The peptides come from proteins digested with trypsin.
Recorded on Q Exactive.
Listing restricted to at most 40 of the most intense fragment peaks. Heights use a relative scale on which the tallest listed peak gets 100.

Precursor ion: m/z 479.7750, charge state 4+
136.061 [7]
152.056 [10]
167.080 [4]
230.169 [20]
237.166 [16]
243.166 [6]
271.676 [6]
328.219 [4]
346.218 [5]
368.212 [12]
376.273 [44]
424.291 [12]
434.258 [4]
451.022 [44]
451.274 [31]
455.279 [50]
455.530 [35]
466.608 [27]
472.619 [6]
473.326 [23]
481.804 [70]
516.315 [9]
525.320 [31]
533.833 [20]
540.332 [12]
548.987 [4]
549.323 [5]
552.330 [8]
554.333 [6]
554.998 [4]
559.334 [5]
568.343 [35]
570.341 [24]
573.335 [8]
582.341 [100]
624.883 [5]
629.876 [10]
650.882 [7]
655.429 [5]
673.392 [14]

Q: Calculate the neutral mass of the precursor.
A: 1915.071 Da, obtained as 4 × (m/z − 1.00728).

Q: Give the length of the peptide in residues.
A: 10 residues long.

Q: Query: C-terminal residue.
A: That is lysine (K).

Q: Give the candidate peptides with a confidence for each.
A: [TMT6plex]-FK[TMT6plex]IDSNIS[Phospho]PK[TMT6plex] 99%

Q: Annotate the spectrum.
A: 230.169 -> intact tag, 237.166 -> y2^2+, 271.676 -> y3-H3PO4^2+, 328.219 -> y4-H3PO4^2+, 376.273 -> y1, 424.291 -> b3^2+, 455.279 -> parent-H3PO4^4+, 455.530 -> parent-H3PO4^4+ isotope, 473.326 -> y2, 481.804 -> b4^2+, 516.315 -> b5-H2O^2+, 525.320 -> b5^2+, 573.335 -> b6-H2O^2+, 582.341 -> b6^2+, 629.876 -> b7-H2O^2+, 655.429 -> y4-H3PO4, 673.392 -> b8-H3PO4^2+

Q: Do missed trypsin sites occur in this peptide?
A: Number missed: 1, directly after K2.

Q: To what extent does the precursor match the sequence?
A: The mass error is -4.1 ppm, as the calculated m/z is 479.7770.

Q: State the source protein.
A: ESF1 homolog (ESF1, Q9H501), residues 146 to 155.